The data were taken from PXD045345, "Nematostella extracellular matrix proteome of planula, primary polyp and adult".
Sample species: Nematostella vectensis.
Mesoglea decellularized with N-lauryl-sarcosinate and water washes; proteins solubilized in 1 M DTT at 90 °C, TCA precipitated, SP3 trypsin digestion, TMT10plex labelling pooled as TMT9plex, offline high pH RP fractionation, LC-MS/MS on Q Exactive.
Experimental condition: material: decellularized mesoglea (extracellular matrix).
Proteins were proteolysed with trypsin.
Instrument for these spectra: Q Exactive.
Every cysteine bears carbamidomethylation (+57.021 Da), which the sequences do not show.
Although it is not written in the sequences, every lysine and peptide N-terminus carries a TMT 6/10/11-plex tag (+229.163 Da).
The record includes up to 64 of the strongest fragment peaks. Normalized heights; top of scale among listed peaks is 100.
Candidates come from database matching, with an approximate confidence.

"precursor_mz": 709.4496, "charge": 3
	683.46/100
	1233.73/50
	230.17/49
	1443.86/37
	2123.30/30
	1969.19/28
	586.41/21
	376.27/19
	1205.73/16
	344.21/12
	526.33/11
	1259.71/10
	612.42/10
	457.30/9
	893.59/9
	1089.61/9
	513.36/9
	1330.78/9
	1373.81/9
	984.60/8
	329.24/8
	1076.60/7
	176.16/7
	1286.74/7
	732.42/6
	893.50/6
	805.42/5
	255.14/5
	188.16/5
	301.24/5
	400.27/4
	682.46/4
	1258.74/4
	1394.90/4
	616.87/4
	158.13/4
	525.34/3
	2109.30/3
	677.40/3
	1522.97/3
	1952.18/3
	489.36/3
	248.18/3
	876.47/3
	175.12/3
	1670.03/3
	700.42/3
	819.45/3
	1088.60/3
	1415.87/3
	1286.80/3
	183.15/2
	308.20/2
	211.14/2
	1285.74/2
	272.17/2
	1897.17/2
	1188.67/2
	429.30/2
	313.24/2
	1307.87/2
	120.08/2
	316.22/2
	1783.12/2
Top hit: NLFQSGKPIPPIK, near certain, 99%
Mods: only the fixed ones | Precursor error: +1.8 ppm | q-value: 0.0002
Marked peaks: y4 at 683.46 | b7 at 1233.73 | cleaved tag at 230.17 | b9 at 1443.86 | y3 at 586.41 | y1 at 376.27 | a7 at 1205.73 | b1 at 344.21 | b2 at 457.30 | y6 at 893.59 | b8 at 1330.78 | b4 at 732.42 | y9 at 1394.90 | y10 at 1522.97 | y2 at 489.36 | b6 at 876.47 | y11 at 1670.03 | b5 at 819.45 | a9 at 1415.87 | internal-PI-CO at 183.15 | internal-PIP at 308.20 | internal-PI at 211.14 | a2 at 429.30 | y8 at 1307.87 | F immonium at 120.08 | a1 at 316.22 | y12 at 1783.12